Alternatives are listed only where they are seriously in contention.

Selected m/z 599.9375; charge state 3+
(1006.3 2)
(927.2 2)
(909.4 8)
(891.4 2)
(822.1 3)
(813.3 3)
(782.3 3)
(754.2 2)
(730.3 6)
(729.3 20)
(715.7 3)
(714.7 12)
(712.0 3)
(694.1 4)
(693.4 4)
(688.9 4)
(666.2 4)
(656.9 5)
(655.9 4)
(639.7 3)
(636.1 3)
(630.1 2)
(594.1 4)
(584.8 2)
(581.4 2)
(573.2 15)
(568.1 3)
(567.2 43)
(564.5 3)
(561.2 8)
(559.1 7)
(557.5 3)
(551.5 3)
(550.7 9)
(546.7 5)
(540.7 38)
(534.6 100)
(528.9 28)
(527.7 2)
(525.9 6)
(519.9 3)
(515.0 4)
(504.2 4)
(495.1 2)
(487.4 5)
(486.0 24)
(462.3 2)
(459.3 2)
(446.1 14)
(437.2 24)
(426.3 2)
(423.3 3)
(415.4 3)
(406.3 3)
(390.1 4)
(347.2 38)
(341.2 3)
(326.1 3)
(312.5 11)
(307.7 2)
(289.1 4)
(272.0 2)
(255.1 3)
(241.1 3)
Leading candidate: (tmt)-TRHS(ph)PTPQQS(ph)NR
Estimated probability: 80%
Competing matches: (tmt)-TRHS(ph)PT(ph)PQQSNR (15%)
The site of the modification is ambiguous.
Taxon: Homo sapiens | Measured neutral mass: 1796.791 Da
Ions assigned (best match):
289.1 → y2
312.5 → b3^2
347.2 → b4-98^2
446.1 → b6-98^2
487.4 → b2
559.1 → b8-98^2
567.2 → precursor-98^3
693.4 → b4-98
909.4 → y8-98

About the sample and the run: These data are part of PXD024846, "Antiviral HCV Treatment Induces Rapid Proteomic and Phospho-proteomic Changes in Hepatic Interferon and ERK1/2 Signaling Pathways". Sample: Homo sapiens. The peptides were measured on Orbitrap Fusion. Fragments were measured at unit resolution, so match them within 0.5 m/z.